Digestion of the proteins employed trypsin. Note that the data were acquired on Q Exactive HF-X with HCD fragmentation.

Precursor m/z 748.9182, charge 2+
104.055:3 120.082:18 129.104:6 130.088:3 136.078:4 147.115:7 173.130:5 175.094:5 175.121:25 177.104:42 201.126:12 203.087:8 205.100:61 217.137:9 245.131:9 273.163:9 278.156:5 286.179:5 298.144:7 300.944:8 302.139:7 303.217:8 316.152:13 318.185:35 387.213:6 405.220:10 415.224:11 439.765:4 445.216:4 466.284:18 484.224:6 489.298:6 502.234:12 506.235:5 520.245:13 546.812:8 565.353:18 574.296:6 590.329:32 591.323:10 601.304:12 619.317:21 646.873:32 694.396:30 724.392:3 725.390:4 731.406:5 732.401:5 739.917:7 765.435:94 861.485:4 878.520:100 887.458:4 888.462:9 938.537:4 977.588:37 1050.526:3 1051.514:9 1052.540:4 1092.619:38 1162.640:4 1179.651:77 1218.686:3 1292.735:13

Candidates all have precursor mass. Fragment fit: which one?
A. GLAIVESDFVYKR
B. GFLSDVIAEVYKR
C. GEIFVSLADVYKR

B, sequence GFLSDVIAEVYKR.

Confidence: 0.99
Fragment ions:
- imm(F), 120.082
- imm(Y), 136.078
- internal LS-CO, 173.130
- y(1), 175.121
- a(2), 177.104
- internal LS, 201.126
- b(2), 205.100
- internal LSD-H2O, 298.144
- internal SDV, 302.139
- y(2), 303.217
- internal LSD, 316.152
- b(3), 318.185
- b(4), 405.220
- internal LSDV, 415.224
- y(7)^2+, 439.765
- y(3), 466.284
- y(8)^2+, 489.298
- b(5)-H2O, 502.234
- b(5), 520.245
- y(9)^2+, 546.812
- y(4), 565.353
- y(10)^2+, 590.329
- a(6), 591.323
- b(6)-H2O, 601.304
- b(6), 619.317
- y(11)^2+, 646.873
- y(5), 694.396
- b(7), 732.401
- parent-H2O^2+, 739.917
- y(6), 765.435
- y(7)-NH3, 861.485
- y(7), 878.520
- y(8), 977.588
- y(9), 1092.619
- y(10), 1179.651
- y(11), 1292.735